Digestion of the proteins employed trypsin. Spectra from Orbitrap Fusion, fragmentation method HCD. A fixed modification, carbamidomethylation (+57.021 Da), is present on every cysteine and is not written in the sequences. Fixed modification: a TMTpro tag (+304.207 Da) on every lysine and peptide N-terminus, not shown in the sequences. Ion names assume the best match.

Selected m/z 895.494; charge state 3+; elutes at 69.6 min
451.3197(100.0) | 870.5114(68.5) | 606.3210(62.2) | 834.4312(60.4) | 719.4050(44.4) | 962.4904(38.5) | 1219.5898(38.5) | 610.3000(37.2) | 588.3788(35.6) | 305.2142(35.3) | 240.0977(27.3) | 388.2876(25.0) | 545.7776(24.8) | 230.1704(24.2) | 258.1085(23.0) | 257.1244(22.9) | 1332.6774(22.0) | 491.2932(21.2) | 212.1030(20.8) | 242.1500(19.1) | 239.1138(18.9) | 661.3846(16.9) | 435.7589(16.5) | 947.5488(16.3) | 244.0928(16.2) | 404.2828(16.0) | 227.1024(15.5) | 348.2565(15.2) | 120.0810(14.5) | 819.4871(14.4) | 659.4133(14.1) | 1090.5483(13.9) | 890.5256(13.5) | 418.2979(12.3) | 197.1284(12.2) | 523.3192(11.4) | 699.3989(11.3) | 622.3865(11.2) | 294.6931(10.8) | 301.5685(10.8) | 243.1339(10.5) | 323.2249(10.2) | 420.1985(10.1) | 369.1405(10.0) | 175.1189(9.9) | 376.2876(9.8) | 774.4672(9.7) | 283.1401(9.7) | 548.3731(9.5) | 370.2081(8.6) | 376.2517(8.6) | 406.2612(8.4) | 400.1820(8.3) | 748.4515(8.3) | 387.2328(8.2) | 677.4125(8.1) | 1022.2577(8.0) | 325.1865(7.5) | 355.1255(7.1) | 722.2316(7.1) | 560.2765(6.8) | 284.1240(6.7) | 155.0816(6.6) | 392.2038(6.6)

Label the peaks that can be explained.
451.3197: y1 | 588.3788: y2 | 294.6931: y2(2+) | 659.4133: y3 | 387.2328: y4(2+) | 870.5114: y5 | 435.7589: y5(2+) | 491.2932: b1 | 606.3210: b2 | 719.4050: b3 | 834.4312: b4 | 962.4904: b5 | 1090.5483: b6 | 1219.5898: b7 | 1332.6774: b8 | 212.1030: internal PN | 240.0977: internal QE-18 | 242.1500: internal IQ | 243.1339: internal EL | 244.0928: internal DQ | 257.1244: internal QQ | 258.1085: internal QE | 283.1401: internal PNA | 325.1865: internal IPN | 370.2081: internal IQQ | 420.1985: internal PNAH | 305.2142: tag ion

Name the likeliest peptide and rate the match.
* WDLDQQELIQQIPNAHK (near certain, 99%)

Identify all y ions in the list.
y1, y2, y3, y4 and y5.

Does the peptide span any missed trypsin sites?
No.